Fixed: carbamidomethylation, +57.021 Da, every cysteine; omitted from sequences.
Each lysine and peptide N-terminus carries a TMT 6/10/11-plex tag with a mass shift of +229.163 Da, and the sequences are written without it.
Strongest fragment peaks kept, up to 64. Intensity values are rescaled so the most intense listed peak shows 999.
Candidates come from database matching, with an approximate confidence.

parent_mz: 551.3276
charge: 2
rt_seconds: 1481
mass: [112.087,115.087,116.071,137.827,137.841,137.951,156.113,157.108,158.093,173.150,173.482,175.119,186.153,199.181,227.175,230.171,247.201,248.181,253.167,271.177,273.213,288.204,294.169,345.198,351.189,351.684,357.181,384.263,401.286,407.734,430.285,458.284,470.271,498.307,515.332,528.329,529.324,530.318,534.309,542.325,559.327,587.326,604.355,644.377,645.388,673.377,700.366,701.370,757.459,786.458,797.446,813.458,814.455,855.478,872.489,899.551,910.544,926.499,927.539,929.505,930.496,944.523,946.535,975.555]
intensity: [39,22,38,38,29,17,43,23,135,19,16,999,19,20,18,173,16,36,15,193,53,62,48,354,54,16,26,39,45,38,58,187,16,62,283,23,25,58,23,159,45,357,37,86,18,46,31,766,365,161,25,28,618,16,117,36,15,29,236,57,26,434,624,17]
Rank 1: DIENLLR
Match probability: 99%
PTMs: only the fixed ones | Protein match: Ion transport domain-containing protein (CHLRE_10g434600v5, A0A2K3DA34) | Location: 1810-1816 | Species: Chlamydomonas reinhardtii | Observed mass: 1100.641 Da | Residues the ladder does not order: none
Peak labels: 175.119 (y1); 701.370 (b4); 814.455 (b5); 757.459 (y6); 587.326 (b3); 345.198 (b1); 515.332 (y4); 927.539 (b6); 271.177 (y2-NH3); 458.284 (b2); 230.171 (tag ion); 786.458 (a5); 542.325 (precursor-H2O++); 158.093 (y1-NH3); 644.377 (y5); 288.204 (y2); 498.307 (y4-NH3); 430.285 (a2); 673.377 (a4); 401.286 (y3); 559.327 (a3); 384.263 (y3-NH3); 112.087 (R-NH3 immonium); 357.181 (internal-IEN); 157.108 (y1-H2O); 199.181 (internal-LL-CO); 227.175 (internal-LL)

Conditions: Sample source (organism): Chlamydomonas reinhardtii. Protease: trypsin. Spectra were recorded on Orbitrap Fusion using HCD fragmentation.